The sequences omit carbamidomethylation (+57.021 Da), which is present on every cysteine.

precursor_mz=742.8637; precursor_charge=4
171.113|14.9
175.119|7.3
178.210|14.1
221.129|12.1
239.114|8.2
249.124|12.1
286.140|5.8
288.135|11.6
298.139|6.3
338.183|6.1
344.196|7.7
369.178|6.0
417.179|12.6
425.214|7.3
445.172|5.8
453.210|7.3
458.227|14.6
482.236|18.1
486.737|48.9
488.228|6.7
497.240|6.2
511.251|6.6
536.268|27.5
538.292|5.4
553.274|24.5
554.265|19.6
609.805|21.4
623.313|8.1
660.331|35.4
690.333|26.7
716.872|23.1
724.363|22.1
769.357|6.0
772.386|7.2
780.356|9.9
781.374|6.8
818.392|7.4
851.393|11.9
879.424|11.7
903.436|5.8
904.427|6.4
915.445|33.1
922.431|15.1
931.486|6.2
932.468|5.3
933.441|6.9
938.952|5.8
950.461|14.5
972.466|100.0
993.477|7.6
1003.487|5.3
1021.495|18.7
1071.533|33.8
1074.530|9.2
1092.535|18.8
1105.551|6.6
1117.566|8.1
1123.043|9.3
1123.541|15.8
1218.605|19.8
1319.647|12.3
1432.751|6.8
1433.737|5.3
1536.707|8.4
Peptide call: AVDTVHTPEAAAN[-17.0265]FELTFVGPQHAGSYR
How sure: 0.70
Interpreted peaks: 972.47 y9 | 486.74 y9²⁺ | 660.33 y12²⁺ | 1071.53 y10 | 915.45 y8 | 536.27 y10²⁺ | 690.33 y6 | 553.27 y5 | 716.87 y13²⁺ | 724.36 b7 | 609.81 y11²⁺ | 1218.61 y11 | 1092.54 b11 | 1021.50 b10 | 482.24 y4 | 1123.54 y21²⁺ isotope | 171.11 b2 | 458.23 y8²⁺ | 950.46 b9 | 1319.65 y12 | 221.13 internal TF-CO | 249.12 internal TF | 1123.04 y21²⁺ | 1536.71 b15 | 239.11 internal HT | 623.31 b6 | 818.39 y7 | 453.21 internal DTVH | 175.12 y1 | 425.21 y3 | 772.39 y14-H2O²⁺ | 933.44 y26³⁺ | 511.25 b10²⁺ | 298.14 internal PEA | 338.18 y2 | 369.18 b4-H2O | 903.44 y16²⁺ | 445.17 internal AN[-17.0265]FE | 286.14 b3 | 938.95 y17²⁺ | 1003.49 b10-H2O

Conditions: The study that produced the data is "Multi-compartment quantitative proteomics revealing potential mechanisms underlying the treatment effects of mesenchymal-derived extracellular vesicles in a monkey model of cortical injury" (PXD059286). The sample analysed here came from Macaca mulatta. Conditions of this sample: material: depleted plasma; health: cortical injury of primary motor cortex; time: 14 days after injury (before second infusion). enzyme=trypsin. MS/MS on Orbitrap Fusion Lumos, fragmentation by HCD.